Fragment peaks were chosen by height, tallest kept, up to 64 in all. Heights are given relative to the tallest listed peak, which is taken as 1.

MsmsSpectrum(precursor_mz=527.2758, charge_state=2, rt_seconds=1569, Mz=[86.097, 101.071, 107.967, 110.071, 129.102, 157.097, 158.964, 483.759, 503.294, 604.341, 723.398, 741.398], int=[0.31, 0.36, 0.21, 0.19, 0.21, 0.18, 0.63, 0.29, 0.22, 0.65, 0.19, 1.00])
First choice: SPQHTLSQR
How sure: 99%
Mods: none | Chemical formula: C43H72N16O15 | Monoisotopic mass: 1052.5363 Da | Mass error: +0.7 ppm | Intensity explained: 76% | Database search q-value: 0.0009 | Taxon: Saccharomyces cerevisiae
Peaks accounted for:
y6: 741.398
y5: 604.341
immonium Q: 101.071
immonium L/I: 86.097
y8^2: 483.759
y4: 503.294
immonium H: 110.071
y6-H2O: 723.398
a2: 157.097

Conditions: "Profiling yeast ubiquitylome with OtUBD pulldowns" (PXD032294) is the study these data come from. Source species: Saccharomyces cerevisiae. Conditions of this sample: material: whole cell lysate, affinity pulldown eluate; medium: YPD; time: mid-exponential phase. Digestion was done with trypsin. These spectra were measured on Q Exactive.